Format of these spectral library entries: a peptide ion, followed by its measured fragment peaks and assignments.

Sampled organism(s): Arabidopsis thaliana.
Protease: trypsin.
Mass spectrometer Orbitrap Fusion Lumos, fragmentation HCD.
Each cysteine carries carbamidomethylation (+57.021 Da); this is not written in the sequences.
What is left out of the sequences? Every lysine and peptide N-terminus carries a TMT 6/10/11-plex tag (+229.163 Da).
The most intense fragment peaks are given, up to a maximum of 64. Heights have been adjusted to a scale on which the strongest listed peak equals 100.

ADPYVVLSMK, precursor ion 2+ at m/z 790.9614
136.076 7 = imm(Y)
169.133 3
178.312 34
212.103 5
215.139 2
230.170 36 = whole tag
248.181 3
261.124 2 = int. PY
273.212 7 = a1
301.207 10 = b1
311.172 5
315.259 3
318.234 3
344.250 4
360.193 7 = int. PYV
376.276 23 = y1
415.231 4
416.202 4
416.235 100 = b2
447.313 5
459.261 5 = int. PYVV
472.297 3
475.220 2 = int. DPYV
484.607 2
507.317 12 = y2
530.313 3
576.355 3
594.349 21 = y3
648.354 7 = a4
675.314 6
676.351 10 = b4
693.377 6
707.434 20 = y4
720.342 3
747.424 7 = a5
775.420 18 = b5
777.438 3
781.951 5 = precursor-18^2
805.457 3
806.499 16 = y5
807.469 7
838.383 7
846.494 3 = a6
874.488 16 = b6
890.542 3
905.571 8 = y6
954.914 2
987.572 10 = b7
1000.565 3
1006.472 4
1018.566 3
1019.571 4
1024.481 4
1056.602 4 = b8-18
1068.634 7 = y7
1074.590 4
1165.687 70 = y8
1187.629 3 = b9-18
1205.646 3 = b9
1215.708 3
1280.710 8 = y9
1351.744 3
1422.782 11
1423.787 24
Estimated probability: 99%

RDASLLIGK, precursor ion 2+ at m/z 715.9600
110.071 20
175.119 3
178.308 18
230.171 33 = whole tag
309.120 5
344.214 9
344.250 10
376.277 10 = y1
384.715 6
386.272 11 = b1
398.712 13
404.283 4
423.163 3
429.305 6
433.298 26 = y2
457.298 8 = y7-17^2
484.271 3 = b2-17
501.299 8 = b2
514.319 5 = y8-18^2
532.367 10
546.381 8 = y3
557.364 3
585.358 6
602.336 4
628.386 3
628.885 3
631.435 4
635.284 5
637.396 4
637.899 6
638.902 7
659.358 15
659.468 6 = y4
685.945 3
686.443 4
694.950 8
706.953 23 = precursor-18^2
707.448 100 = precursor-17^2
722.369 4
736.926 3
772.549 3 = y5
789.507 5
796.417 5
857.538 4 = a6
860.544 7
868.509 4 = b6-17
885.539 5 = b6
908.471 5
930.620 14 = y7
970.626 3 = a7
981.598 4 = b7-17
998.622 6 = b7
1045.647 15 = y8
1055.642 5 = b8
1073.654 10
1121.582 10
1122.583 11
1201.747 8
1255.763 7
1256.760 9
1258.770 7
1272.782 18
1273.786 47
1276.794 34
Estimated probability: 99%